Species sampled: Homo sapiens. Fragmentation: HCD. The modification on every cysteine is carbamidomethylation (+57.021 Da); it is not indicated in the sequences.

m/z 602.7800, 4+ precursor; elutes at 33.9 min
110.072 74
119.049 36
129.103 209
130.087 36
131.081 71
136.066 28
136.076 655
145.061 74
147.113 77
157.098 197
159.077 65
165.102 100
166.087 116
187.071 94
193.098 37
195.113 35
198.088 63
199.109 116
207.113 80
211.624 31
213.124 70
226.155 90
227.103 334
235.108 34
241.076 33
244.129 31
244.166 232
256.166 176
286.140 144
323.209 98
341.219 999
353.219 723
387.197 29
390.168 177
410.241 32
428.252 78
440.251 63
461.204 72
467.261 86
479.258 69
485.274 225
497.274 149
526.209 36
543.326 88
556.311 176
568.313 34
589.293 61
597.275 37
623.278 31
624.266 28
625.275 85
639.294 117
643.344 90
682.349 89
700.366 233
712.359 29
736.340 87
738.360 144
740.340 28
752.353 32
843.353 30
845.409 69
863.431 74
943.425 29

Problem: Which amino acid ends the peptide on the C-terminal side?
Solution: It is lysine (K).

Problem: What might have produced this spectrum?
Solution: GEVCHITCKPEYAYGSAGSPPK
Certainty: confident, 99%
Could also be: none in contention

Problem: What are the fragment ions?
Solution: y1 = 147.113 | y2 = 244.166 | y3 = 341.219 | y4 = 428.252 | y5 = 485.274 | y6 = 556.311 | y7 = 643.344 | y8 = 700.366 | y9 = 863.431 | b2 = 187.071 | b3 = 286.140 | y1-H2O = 129.103 | y1-NH3 = 130.087 | y2-H2O = 226.155 | y3-H2O = 323.209 | y4-H2O = 410.241 | y5-H2O = 467.261 | y8-H2O = 682.349 | a2 = 159.077 | int(GS) = 145.061 | int(PP) = 195.113 | int(PE-CO) = 199.109 | int(YA-CO) = 207.113 | int(PE) = 227.103 | int(YA) = 235.108 | int(PEY) = 390.168 | int(PEYA) = 461.204 | int(EVCH) = 526.209 | int(PEYAY) = 624.266 | H immonium = 110.072 | Y immonium = 136.076

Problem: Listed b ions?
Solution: b2 and b3.

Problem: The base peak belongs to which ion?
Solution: The peak at m/z 341.219 comes from y3, that is, the last 3 residues (PPK), charge 1+.

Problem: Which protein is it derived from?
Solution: Peptidyl-prolyl cis-trans isomerase FKBP4 (FKBP4, Q02790), residues 100 to 121.